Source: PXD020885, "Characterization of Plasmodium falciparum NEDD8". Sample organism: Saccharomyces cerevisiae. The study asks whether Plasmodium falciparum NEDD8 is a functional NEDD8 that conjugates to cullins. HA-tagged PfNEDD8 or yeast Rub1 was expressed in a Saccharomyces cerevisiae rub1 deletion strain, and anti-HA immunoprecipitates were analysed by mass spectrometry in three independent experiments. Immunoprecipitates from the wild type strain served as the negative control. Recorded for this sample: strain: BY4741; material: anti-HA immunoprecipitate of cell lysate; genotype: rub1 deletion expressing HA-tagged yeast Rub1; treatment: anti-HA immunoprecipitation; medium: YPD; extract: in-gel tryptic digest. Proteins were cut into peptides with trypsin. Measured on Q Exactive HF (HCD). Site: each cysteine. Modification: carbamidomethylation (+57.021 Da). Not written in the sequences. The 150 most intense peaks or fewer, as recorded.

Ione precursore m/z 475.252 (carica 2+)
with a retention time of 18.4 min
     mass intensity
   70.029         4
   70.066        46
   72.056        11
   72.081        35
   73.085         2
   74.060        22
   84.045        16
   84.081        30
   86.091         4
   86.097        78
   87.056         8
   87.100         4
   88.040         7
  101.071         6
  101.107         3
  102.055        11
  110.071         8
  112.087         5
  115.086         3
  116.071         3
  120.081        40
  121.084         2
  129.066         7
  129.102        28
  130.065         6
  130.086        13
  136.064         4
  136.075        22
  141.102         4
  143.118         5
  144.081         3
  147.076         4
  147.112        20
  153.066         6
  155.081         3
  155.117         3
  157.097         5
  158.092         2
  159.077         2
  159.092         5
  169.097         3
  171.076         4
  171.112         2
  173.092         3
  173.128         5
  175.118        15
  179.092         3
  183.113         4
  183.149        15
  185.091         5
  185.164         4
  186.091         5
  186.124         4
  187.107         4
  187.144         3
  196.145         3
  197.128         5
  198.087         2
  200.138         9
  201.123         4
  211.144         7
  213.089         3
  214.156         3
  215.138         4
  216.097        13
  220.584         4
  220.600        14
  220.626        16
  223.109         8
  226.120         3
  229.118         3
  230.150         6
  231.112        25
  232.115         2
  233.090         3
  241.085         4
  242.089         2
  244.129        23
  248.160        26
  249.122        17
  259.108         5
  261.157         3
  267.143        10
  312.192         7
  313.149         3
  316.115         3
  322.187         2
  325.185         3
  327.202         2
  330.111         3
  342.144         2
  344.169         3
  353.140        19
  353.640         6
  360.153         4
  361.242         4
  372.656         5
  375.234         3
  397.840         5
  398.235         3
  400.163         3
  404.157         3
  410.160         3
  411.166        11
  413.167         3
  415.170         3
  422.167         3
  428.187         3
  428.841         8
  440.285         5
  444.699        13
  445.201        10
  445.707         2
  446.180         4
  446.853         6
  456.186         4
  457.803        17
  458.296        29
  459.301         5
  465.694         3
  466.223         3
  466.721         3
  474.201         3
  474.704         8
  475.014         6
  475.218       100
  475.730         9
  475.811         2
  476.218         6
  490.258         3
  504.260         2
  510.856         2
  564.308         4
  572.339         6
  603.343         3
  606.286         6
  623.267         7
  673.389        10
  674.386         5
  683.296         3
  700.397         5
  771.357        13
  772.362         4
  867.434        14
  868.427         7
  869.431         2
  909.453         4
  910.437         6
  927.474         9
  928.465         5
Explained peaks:
147.112  y1 +K
248.160  y2 +T
361.242  y3 +I
458.296  y4 +P
572.339  y5 +N
673.389  y6 +T
129.102  y1-H2O
130.086  y1-NH3
230.150  y2-H2O
440.285  y4-H2O
259.108  b2-H2O
360.153  b3-H2O
102.055  a1
249.122  a2
312.192  int(PIT)
313.149  int(TNP)
325.185  int(NPI)
70.066  immonium P
74.060  immonium T
84.045  immonium E-H2O
84.081  immonium K-NH3
86.097  immonium L/I
87.056  immonium N
101.107  immonium K
120.081  immonium F
87.100  immonium L/I M+1
121.084  immonium F M+1
459.301  y4 M+1
Best hit: EFTNPITK (confidence 99%)
Calculated monoisotopic mass: 948.4916 Da
Backbone bonds with an ion: 6 of 7
Source protein: Glutamate synthase [NADH] (GLT1, Q12680)
Residues whose order the peaks leave open: E1-F2